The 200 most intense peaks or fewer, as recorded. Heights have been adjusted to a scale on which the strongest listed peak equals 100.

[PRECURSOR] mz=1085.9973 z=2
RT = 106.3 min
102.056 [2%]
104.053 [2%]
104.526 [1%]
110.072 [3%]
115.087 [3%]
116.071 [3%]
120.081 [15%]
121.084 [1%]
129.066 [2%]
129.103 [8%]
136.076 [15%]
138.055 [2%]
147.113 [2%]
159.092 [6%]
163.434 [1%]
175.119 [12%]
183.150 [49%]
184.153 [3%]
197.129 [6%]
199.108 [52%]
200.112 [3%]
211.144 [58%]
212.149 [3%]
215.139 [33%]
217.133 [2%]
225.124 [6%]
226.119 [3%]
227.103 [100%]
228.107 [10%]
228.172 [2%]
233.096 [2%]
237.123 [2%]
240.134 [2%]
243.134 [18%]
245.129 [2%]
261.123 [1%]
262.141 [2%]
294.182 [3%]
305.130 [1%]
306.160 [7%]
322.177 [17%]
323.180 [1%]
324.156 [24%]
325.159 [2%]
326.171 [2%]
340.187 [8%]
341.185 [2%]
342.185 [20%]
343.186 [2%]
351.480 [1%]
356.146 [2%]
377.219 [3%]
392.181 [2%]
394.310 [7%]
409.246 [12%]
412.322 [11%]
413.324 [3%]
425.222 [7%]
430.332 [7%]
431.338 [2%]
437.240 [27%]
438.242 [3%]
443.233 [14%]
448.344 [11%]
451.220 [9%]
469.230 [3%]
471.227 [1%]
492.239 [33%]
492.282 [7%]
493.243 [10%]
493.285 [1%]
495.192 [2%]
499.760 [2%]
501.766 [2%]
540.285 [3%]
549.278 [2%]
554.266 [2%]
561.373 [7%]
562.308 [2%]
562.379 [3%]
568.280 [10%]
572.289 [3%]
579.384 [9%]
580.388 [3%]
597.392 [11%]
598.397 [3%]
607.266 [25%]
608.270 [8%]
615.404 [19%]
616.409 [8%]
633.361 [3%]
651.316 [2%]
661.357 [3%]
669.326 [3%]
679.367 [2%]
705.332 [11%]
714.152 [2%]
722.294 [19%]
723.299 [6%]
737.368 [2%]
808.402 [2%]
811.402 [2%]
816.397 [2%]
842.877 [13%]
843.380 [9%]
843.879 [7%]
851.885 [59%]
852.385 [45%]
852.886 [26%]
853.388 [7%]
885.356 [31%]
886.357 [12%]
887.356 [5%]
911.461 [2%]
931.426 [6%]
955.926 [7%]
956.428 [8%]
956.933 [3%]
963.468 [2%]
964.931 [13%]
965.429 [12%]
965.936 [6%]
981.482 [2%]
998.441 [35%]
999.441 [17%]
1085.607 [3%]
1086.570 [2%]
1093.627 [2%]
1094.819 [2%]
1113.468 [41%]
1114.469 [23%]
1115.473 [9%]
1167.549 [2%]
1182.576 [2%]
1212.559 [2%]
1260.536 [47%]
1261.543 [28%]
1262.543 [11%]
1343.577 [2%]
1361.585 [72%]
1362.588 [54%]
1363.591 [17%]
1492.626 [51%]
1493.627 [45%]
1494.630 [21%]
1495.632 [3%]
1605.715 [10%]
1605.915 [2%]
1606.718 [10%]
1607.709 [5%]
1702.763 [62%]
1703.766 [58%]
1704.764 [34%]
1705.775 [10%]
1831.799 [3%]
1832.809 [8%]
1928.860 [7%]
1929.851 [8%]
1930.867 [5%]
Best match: ELPEPLMTFDLYDDWMR
Estimated probability: 99%
Modifications: none
Formula: C99H143N21O30S2
Precursor error: +2.3 ppm
Ions assigned: 102.06 [a1], 104.05 [imm(M)], 120.08 [imm(F)], 121.08 [imm(F) isotope], 136.08 [imm(Y)], 159.09 [imm(W)], 175.12 [y1], 183.15 [int(LP-CO)], 184.15 [int(LP-CO) isotope], 199.11 [int(PE-CO)], 200.11 [int(PE-CO) isotope], 211.14 [int(LP)], 212.15 [int(LP) isotope], 215.14 [a2], 225.12 [b2-H2O], 227.10 [int(PE)], 228.11 [int(PE) isotope], 233.10 [int(MT)], 243.13 [b2], 306.16 [y2], 322.18 [b3-H2O], 323.18 [b3-H2O isotope], 324.16 [int(PEP)], 325.16 [int(PEP) isotope], 340.19 [b3], 342.19 [int(PLM)], 343.19 [int(PLM) isotope], 392.18 [int(DLY)], 437.24 [int(LPEP)], 438.24 [int(LPEP) isotope], 443.23 [int(PLMT)], 451.22 [b4-H2O], 469.23 [b4], 471.23 [int(EPLM)], 492.24 [y3], 493.24 [y3 isotope], 495.19 [int(MTFD)], 568.28 [int(PEPLM)], 607.27 [y4], 608.27 [y4 isotope], 661.36 [b6-H2O], 669.33 [int(PEPLMT)], 679.37 [b6], 705.33 [int(PLMTFD)], 722.29 [y5], 723.30 [y5 isotope], 842.88 [y13-H2O++], 843.38 [y13-H2O++ isotope], 843.88 [y13-H2O++ 2nd isotope], 851.89 [y13++], 852.39 [y13++ isotope], 852.89 [y13++ 2nd isotope], 853.39 [y13++ 3rd isotope], 885.36 [y6], 886.36 [y6 isotope], 887.36 [y6 2nd isotope], 911.46 [b8], 955.93 [y15-H2O++], 956.43 [y15-H2O++ isotope], 956.93 [y15-H2O++ 2nd isotope], 964.93 [y15++], 965.43 [y15++ isotope], 965.94 [y15++ 2nd isotope], 998.44 [y7], 999.44 [y7 isotope], 1113.47 [y8], 1114.47 [y8 isotope], 1115.47 [y8 2nd isotope], 1260.54 [y9], 1261.54 [y9 isotope], 1262.54 [y9 2nd isotope], 1343.58 [y10-H2O], 1361.59 [y10], 1362.59 [y10 isotope], 1363.59 [y10 2nd isotope], 1492.63 [y11], 1493.63 [y11 isotope], 1494.63 [y11 2nd isotope], 1495.63 [y11 3rd isotope], 1605.72 [y12], 1606.72 [y12 isotope], 1607.71 [y12 2nd isotope], 1702.76 [y13], 1703.77 [y13 isotope], 1704.76 [y13 2nd isotope], 1705.78 [y13 3rd isotope], 1831.80 [y14], 1928.86 [y15], 1929.85 [y15 isotope], 1930.87 [y15 2nd isotope]

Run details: The material is from Homo sapiens. The sample was digested using trypsin. Precursors were fragmented using HCD.